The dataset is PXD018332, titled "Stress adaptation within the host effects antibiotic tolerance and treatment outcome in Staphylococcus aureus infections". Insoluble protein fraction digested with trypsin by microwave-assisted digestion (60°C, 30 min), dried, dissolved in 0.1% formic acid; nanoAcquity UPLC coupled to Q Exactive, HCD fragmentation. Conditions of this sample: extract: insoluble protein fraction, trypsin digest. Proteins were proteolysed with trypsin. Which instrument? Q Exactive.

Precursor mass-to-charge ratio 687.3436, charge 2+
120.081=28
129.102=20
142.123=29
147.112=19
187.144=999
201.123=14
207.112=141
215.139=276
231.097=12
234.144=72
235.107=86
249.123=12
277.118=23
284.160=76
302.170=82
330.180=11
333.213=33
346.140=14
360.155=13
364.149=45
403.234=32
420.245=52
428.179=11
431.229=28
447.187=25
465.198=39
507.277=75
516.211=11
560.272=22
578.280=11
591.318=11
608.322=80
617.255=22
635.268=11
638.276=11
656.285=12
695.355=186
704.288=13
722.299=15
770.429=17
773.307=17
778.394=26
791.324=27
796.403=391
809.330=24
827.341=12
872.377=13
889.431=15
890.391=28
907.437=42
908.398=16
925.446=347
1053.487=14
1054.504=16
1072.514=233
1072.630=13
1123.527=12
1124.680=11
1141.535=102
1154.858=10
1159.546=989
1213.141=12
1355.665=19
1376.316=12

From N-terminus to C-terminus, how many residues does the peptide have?
Length: 13 residues.

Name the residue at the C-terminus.
Lysine, i.e. K.

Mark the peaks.
147.112 -> y1; 234.144 -> y2; 333.213 -> y3; 420.245 -> y4; 507.277 -> y5; 608.322 -> y6; 695.355 -> y7; 796.403 -> y8; 925.446 -> y9; 1072.514 -> y10; 1159.546 -> y11; 215.139 -> b2; 302.170 -> b3; 578.280 -> b5; 129.102 -> y1-H2O; 778.394 -> y8-H2O; 907.437 -> y9-H2O; 1054.504 -> y10-H2O; 1141.535 -> y11-H2O; 284.160 -> b3-H2O; 431.229 -> b4-H2O; 560.272 -> b5-H2O; 187.144 -> a2; 201.123 -> internal IS; 207.112 -> internal SF-CO; 231.097 -> internal ET; 235.107 -> internal SF; 249.123 -> internal FE-CO; 277.118 -> internal FE; 346.140 -> internal SFE-H2O; 364.149 -> internal SFE; 465.198 -> internal SFET; 120.081 -> F immonium

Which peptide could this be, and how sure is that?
{"TISFETSTSSVSK": "confident, 99%"}

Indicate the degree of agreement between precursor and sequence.
The error is +0.3 ppm relative to the theoretical m/z of 687.3434.